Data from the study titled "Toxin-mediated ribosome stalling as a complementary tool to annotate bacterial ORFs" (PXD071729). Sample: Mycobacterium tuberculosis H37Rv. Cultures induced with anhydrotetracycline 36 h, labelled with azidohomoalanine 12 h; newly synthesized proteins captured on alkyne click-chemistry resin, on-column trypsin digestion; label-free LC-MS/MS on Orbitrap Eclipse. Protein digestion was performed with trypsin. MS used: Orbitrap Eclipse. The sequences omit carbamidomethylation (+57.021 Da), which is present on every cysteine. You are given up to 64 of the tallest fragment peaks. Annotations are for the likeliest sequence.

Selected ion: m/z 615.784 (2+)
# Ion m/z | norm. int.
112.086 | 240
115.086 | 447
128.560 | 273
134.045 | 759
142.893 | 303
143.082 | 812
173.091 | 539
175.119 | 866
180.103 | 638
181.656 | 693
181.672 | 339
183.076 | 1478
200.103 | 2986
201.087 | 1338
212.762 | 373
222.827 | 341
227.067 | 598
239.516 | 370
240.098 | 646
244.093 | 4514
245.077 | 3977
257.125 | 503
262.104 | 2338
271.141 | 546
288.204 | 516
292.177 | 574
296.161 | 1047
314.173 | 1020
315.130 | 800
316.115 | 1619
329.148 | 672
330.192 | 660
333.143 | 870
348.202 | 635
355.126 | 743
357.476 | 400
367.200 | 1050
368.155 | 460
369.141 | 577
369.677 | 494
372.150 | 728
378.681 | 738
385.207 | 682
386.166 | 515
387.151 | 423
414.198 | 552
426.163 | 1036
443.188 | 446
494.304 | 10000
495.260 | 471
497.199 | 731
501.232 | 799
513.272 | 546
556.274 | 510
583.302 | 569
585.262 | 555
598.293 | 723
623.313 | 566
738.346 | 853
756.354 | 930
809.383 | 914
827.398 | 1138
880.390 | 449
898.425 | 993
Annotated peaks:
115.086 int AA-CO
134.045 y1
143.082 int AA
173.091 a2
183.076 b2-H2O
200.103 int AQ
201.087 b2
244.093 y2-H2O
245.077 y2-NH3
257.125 int QQ
262.104 y2
271.141 int AAQ
296.161 b3-H2O
314.173 b3
315.130 y3-H2O
316.115 y3-NH3
329.148 int DAAA
333.143 y3
367.200 b4-H2O
372.150 int QQD
385.207 b4
386.166 y4-H2O
387.151 y4-NH3
443.188 int AQQD
495.260 b5-H2O
513.272 b5
623.313 b6-H2O
738.346 b7-H2O
756.354 b7
809.383 b8-H2O
827.398 b8
898.425 b9
Peptide: EALAQQDAAAQD (prob. 99%)
Chemical formula: C49H79N15O22
Matched intensity: 57%
Cleavages seen: 9 of 11
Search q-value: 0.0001
Species: Mycobacterium tuberculosis
Neutral mass: 1229.553 Da